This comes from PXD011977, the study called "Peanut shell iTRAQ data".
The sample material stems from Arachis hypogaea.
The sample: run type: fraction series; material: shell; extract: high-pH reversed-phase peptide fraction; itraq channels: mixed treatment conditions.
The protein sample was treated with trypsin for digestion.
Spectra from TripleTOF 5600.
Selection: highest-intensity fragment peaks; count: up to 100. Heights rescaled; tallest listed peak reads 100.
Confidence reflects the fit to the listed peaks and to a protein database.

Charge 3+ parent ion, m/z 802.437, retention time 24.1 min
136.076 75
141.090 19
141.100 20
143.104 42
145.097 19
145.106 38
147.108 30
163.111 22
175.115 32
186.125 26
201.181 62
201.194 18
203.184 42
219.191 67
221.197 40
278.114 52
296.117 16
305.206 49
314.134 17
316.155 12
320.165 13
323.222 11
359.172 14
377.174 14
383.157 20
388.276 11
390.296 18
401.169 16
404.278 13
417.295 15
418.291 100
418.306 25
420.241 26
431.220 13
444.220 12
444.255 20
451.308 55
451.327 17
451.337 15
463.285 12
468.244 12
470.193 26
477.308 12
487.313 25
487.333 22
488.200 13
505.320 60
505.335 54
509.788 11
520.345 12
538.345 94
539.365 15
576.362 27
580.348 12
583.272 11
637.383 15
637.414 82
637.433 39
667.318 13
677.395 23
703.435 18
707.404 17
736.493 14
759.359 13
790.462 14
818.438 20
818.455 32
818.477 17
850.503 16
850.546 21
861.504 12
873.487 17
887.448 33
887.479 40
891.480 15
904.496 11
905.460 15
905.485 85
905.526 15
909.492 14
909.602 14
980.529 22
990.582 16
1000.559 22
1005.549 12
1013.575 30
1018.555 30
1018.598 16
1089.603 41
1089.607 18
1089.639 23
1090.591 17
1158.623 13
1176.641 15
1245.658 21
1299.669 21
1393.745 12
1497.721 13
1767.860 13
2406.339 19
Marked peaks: 418.291 = b1 | 538.345 = y2 | 905.485 = b6 | 637.414 = y3 | 136.076 = immonium Y | 505.335 = b2 | 887.479 = b6-H2O | 818.455 = b5 | 1013.575 = y6 | 1018.555 = b7 | 487.313 = b2-H2O | 1000.559 = b7-H2O | 850.546 = y5 | 1245.658 = b10-H2O | 1299.669 = y9-NH3 | 1089.607 = b8 | 390.296 = a1 | 703.435 = b4 | 314.134 = int PTN[+0.9840] | 1176.641 = b9 | 790.462 = a5 | 736.493 = y4 | 1158.623 = b9-H2O | 520.345 = y2-H2O
Peptide matches:
- [+304.2054]-ISPTN[+0.9840]SLASSEYNVVSK[+304.2054] (99%)
Modified residues: an iTRAQ 8-plex tag on the N-terminus, deamidation on N5 and an iTRAQ 8-plex tag on K17; Elemental formula: C91[13C]14H173N25[15N]2O36; Protein: GS catalytic domain-containing protein (Ahy_A02g005534, A0A445E722); Residues: 369-385; Taxon: Arachis hypogaea; Residues whose order the peaks leave open: P3-T4, S10-E11, S16-K17